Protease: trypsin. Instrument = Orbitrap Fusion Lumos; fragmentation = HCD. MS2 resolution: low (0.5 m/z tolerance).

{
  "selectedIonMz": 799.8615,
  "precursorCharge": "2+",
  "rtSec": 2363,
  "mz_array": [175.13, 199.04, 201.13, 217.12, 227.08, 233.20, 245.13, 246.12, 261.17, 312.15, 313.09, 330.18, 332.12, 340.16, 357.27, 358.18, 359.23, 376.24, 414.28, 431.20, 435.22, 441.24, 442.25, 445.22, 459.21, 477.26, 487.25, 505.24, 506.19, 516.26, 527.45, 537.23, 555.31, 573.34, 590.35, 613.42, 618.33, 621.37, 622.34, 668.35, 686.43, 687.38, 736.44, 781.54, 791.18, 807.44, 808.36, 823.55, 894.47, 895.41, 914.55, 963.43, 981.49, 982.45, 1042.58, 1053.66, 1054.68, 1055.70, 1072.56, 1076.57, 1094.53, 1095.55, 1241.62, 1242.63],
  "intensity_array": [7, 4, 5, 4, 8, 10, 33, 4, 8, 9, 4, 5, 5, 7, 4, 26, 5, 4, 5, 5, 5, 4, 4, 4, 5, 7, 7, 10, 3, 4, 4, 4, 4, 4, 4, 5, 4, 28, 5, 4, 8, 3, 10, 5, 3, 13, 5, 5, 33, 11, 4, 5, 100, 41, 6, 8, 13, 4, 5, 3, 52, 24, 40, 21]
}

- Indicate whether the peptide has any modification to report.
  No.

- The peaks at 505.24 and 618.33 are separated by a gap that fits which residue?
  The peaks are 113.09 apart, matching leucine or isoleucine (L/I) with residue mass 113.08.

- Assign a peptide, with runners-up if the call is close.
  EDIFLSSADWMER
Assignment confidence: very strong

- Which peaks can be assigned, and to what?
  175.13 (y1+), 217.12 (a2+), 227.08 (b2-H2O+), 245.13 (b2+), 330.18 (a3+), 340.16 (b3-H2O+), 358.18 (b3+), 359.23 (b3+ isotope), 435.22 (y3+), 477.26 (a4+), 487.25 (b4-H2O+), 505.24 (b4+), 506.19 (b4+ isotope), 590.35 (a5+), 618.33 (b5+), 621.37 (y4+), 622.34 (y4+ isotope), 736.44 (y5+), 807.44 (y6+), 808.36 (y6+ isotope), 894.47 (y7+), 895.41 (y7+ isotope), 963.43 (y8-H2O+), 981.49 (y8+), 982.45 (y8+ isotope), 1076.57 (y9-H2O+), 1094.53 (y9+), 1095.55 (y9+ isotope), 1241.62 (y10+), 1242.63 (y10+ isotope)

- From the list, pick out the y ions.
  y1, y3, y4, y5, y6, y7, y8, y9 and y10.

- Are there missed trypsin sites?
  No missed cleavages.

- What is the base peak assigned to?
  mz=981.49; ion=y8+; description=the last 8 residues (SSADWMER), charge 1+